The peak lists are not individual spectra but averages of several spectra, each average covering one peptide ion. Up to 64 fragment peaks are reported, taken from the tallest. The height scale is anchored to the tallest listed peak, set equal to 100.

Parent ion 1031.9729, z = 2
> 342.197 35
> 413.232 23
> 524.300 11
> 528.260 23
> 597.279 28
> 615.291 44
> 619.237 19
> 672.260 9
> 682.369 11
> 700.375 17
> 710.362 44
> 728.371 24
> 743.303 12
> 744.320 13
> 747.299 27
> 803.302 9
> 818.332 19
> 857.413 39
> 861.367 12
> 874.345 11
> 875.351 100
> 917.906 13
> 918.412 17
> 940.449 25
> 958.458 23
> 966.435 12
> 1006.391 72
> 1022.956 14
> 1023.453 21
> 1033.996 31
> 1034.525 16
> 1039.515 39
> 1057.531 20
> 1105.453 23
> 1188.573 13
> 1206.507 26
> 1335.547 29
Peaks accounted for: 619.24 -> y5; 747.30 -> y6 +Q; 818.33 -> y7 +A; 875.35 -> y8 +G; 1006.39 -> y9 +M; 1105.45 -> y10 +V; 1206.51 -> y11 +T; 1335.55 -> y12 +E; 861.37 -> y16^2; 917.91 -> y17^2 +I; 342.20 -> b3 +DLI; 413.23 -> b4 +A; 528.26 -> b5 +D; 615.29 -> b6 +S; 728.37 -> b7 +I; 857.41 -> b8 +E; 958.46 -> b9 +T; 1057.53 -> b10 +V; 1188.57 -> b11 +M; 597.28 -> b6-H2O; 710.36 -> b7-H2O; 940.45 -> b9-H2O; 1039.52 -> b10-H2O; 700.38 -> a7; 1022.96 -> prec-H2O^2; 1023.45 -> prec-NH3^2; 918.41 -> y17^2 iso1
Likeliest peptide: DLIADSIETVMGAQHYDAN
ID confidence: high, 99%
Calculated monoisotopic mass: 2061.9313 Da; Share of listed intensity explained: 85%; Cleavages seen: 13 of 18

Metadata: Species sampled: Zea mays. Method used for fragmentation: CID.